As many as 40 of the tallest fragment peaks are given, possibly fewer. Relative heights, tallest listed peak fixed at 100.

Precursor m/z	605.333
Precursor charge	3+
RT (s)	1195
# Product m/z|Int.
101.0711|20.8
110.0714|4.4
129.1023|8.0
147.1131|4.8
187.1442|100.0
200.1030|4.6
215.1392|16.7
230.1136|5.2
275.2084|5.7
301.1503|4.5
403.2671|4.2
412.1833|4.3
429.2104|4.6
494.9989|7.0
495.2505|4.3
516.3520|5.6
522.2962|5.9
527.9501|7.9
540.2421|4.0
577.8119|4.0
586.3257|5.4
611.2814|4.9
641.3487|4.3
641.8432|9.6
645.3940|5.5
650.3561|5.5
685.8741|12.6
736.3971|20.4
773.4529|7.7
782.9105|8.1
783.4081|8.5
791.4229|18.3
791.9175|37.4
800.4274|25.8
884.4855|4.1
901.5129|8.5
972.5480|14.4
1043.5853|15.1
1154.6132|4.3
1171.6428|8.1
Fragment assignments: 147.1131 -> y1 +K, 275.2084 -> y2 +K, 403.2671 -> y3 +Q, 516.3520 -> y4 +L, 645.3940 -> y5 +E, 773.4529 -> y6 +Q, 901.5129 -> y7 +Q, 972.5480 -> y8 +A, 1043.5853 -> y9 +A, 522.2962 -> y9^2, 1171.6428 -> y10 +Q, 586.3257 -> y10^2, 650.3561 -> y11^2 +Q, 685.8741 -> y12^2 +A, 736.3971 -> y13^2 +T, 800.4274 -> y14^2 +Q, 215.1392 -> b2 +TI, 129.1023 -> y1-H2O, 884.4855 -> y7-NH3, 1154.6132 -> y10-NH3, 577.8119 -> y10-NH3^2, 641.3487 -> y11-H2O^2, 641.8432 -> y11-NH3^2, 791.4229 -> y14-H2O^2, 791.9175 -> y14-NH3^2, 187.1442 -> a2, 200.1030 -> int. AQ, 230.1136 -> int. QT, 301.1503 -> int. QTA, 429.2104 -> int. QTAQ, 101.0711 -> Imm-Q
Best candidate: TIQTAQQAAQQELQKK
P(correct): 99%
Next best: -
Mods: none; Elemental formula: C76H132N24O27; Calculated mass: 1812.9694 Da; Explained intensity: 88%; Bond coverage: 14 of 15; Organism: Cellulophaga lytica; Measured neutral mass: 1812.977 Da; Stretches of unproven order: T1-I2

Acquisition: Species in the dataset: Cellulophaga lytica and Pseudosulfitobacter pseudonitzschiae. The sample: material: cells from agar colonies; medium: RMAR agar (1.2% agar). Cleavage enzyme: trypsin. Instrument: Orbitrap Exploris 480, HCD.